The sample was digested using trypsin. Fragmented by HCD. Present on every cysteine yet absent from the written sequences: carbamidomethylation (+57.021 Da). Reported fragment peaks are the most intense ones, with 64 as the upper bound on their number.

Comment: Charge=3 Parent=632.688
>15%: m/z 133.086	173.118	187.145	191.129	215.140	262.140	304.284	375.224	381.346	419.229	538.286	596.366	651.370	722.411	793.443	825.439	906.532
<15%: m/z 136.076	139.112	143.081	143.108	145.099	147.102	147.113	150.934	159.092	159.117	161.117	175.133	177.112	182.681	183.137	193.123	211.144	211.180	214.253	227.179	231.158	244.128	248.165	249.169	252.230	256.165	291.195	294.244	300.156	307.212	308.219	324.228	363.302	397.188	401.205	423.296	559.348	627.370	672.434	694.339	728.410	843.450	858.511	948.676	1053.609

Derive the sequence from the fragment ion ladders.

In neutral form, the 3+ precursor at m/z 632.688 has a mass of 1895.042 Da.

For the y series, read from the C-terminus and start from water plus a proton (19.018):
y1 147.113: +128.095 = K
y2 262.140: +115.027 = D
y3 375.224: +113.084 = L/I
y4 538.286: +163.062 = Y
y5 651.370: +113.084 = L/I
y6 722.411: +71.041 = A
y7 793.443: +71.032 = A
y8 906.532: +113.089 = L/I
y9 1053.609: +147.077 = F
Mass difference, last y ion to MH+: 842.44 = an unread stretch

b series, read from the N-terminus, starting from a proton (1.007):
b2 215.140: +214.133 = possibly L/I + T (order not shown)
b ion 401.205: +186.065 = possibly W, or A + D, or E + G (order not shown)
b ion 627.370: +226.165 = tentatively L/I + L/I
b ion 843.450: +216.080 = possibly D + T, or E + S (order not shown)

The steps fix [gap 214.133][gap 186.065][gap 226.165][gap 216.080]FLAALYLDK, where a mass stands for residues that they leave open. Mass does not tell L from I, so L stands for either.

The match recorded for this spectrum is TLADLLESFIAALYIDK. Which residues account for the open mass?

The gap of 214.133 is TL, calculated 214.132.
The gap of 186.065 is AD, calculated 186.064.
The gap of 226.165 is LL, calculated 226.168.
The gap of 216.080 is ES, calculated 216.075.
Its calculated mass is 1895.029 Da, and the precursor gives 1895.042.

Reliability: confident
Annotated peaks:
136.076  imm Y
143.081  int. AA
147.113  y1+
187.145  a2+
215.140  b2+
244.128  y2-H2O+
256.165  int. IAA
262.140  y2+
300.156  int. LAD
375.224  y3+
401.205  b4+
419.229  int. SFIA
538.286  y4+
627.370  b6+
651.370  y5+
722.411  y6+
793.443  y7+
825.439  b8-H2O+
843.450  b8+
906.532  y8+
1053.609  y9+